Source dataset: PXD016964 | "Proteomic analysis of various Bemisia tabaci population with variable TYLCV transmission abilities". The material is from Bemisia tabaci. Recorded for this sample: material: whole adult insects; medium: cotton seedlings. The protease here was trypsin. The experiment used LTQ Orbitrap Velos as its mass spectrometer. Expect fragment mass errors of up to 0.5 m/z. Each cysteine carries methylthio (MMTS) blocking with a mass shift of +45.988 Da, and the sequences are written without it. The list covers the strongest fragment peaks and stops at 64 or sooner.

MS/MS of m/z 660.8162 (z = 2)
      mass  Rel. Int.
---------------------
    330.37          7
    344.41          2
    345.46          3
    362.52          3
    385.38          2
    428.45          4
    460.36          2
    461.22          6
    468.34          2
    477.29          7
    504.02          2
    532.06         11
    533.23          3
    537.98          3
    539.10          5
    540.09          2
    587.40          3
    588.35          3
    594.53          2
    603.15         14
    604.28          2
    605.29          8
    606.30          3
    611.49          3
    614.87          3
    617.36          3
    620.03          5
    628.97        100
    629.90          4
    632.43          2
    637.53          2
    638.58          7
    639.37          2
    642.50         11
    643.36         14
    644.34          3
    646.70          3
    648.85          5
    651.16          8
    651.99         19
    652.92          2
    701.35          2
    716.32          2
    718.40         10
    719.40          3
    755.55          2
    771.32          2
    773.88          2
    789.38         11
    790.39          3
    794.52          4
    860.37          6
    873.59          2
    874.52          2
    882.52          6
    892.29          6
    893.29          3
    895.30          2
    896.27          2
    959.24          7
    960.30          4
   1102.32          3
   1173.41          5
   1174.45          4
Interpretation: (pyro)-QAM(ox)MAALKDQSK (low); else (pyro)-QAMM(ox)AALKDQSK (low)
Localization is not certain.
Peak assignments (top candidate): 461.22 = b4, 477.29 = y4, 532.06 = b5, 533.23 = b5 M+1, 603.15 = b6, 604.28 = b6 M+1, 605.29 = y5, 606.30 = y5 M+1, 651.99 = p-H2O^2, 701.35 = y6-NH3, 716.32 = b7, 718.40 = y6, 719.40 = y6 M+1, 771.32 = y7-H2O, 789.38 = y7, 790.39 = y7 M+1, 860.37 = y8, 959.24 = b9, 960.30 = b9 M+1